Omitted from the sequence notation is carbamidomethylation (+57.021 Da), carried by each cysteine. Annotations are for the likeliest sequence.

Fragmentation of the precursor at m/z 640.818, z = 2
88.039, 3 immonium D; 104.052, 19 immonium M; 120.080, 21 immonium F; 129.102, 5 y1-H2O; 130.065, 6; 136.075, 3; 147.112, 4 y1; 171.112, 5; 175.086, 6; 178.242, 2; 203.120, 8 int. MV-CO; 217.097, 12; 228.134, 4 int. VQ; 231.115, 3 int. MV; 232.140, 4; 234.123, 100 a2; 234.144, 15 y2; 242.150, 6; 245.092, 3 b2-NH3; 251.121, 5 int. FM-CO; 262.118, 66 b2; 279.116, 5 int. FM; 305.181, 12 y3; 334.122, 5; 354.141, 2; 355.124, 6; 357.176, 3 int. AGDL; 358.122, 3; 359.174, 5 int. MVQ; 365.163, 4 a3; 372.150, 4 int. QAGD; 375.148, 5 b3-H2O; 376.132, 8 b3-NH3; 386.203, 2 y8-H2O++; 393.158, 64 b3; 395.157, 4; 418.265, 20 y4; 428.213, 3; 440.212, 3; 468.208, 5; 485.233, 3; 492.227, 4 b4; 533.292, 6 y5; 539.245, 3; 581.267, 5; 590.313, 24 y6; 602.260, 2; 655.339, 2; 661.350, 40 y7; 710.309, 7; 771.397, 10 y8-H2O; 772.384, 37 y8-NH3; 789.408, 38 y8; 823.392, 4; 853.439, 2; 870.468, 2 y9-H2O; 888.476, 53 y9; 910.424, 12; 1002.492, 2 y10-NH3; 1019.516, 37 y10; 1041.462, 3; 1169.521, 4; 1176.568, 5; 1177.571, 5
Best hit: NFMVQAGDLASK, 99%
PTMs: none; Chemical formula: C55H89N15O18S; Intensity explained: 83%; Backbone bonds with an ion: 10 of 11; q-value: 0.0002; Measured neutral mass: 1279.621 Da; Residues the ladder does not order: N1-F2
Looks chimeric with: IGAMSLEAYDGR, 2+, precursor 641.81. Ions: 171.112 (b2), 232.140 (y2), 242.150 (b3), 581.267 (y5), 710.309 (y6), 823.392 (y7), 910.424 (y8), 1041.462 (y9), 1169.521 (y11)

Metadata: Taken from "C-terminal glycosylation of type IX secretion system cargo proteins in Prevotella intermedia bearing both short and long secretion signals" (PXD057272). The sample was sourced from Prevotella intermedia ATCC 25611 = DSM 20706. Recorded for this sample: strain: ATCC 25611; medium: brain-heart infusion and tryptic soy broth with hemin, vitamin K and cysteine; time: 24 h growth. Digestion protease: trypsin. Spectra were recorded on Orbitrap Fusion Lumos using HCD fragmentation.